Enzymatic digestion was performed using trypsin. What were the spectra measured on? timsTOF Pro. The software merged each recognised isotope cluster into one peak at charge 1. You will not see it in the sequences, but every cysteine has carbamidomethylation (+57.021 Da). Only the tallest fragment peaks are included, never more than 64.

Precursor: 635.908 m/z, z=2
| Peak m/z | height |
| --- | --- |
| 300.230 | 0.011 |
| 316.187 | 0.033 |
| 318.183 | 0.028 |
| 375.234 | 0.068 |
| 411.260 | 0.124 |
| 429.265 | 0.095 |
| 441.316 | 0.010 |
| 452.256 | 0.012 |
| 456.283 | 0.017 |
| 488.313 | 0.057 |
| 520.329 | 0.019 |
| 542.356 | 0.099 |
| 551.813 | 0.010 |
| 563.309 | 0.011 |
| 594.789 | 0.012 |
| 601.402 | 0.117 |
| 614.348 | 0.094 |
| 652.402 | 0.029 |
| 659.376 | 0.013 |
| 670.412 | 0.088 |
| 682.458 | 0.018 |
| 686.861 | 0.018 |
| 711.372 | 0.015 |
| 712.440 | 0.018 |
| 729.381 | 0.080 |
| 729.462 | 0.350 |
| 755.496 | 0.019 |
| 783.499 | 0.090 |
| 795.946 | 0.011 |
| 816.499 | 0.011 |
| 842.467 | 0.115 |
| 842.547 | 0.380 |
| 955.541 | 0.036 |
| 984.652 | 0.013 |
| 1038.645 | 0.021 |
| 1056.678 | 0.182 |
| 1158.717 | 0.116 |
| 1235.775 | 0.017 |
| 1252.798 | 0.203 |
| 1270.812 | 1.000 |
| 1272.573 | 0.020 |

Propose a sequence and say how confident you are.
#1 LTK[hydroxyisobutyryl]LQILSLR, probability 0.90

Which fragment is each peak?
316.187 [int. TK[hydroxyisobutyryl]], 375.234 [y3], 411.260 [b3-H2O], 429.265 [b3], 456.283 [int. K[hydroxyisobutyryl]LQ], 488.313 [y4], 520.329 [y8-NH3²⁺], 542.356 [b4], 601.402 [y5], 652.402 [b5-H2O], 670.412 [b5], 712.440 [y6-NH3], 729.462 [y6], 783.499 [b6], 842.547 [y7], 1056.678 [y8], 1270.812 [precursor]

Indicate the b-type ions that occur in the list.
b3, b4, b5 and b6.

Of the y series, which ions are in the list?
y3, y4, y5, y6, y7 and y8.

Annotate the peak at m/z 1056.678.
The peak at m/z 1056.678 comes from y8, that is, the last 8 residues (KLQILSLR), charge 1+.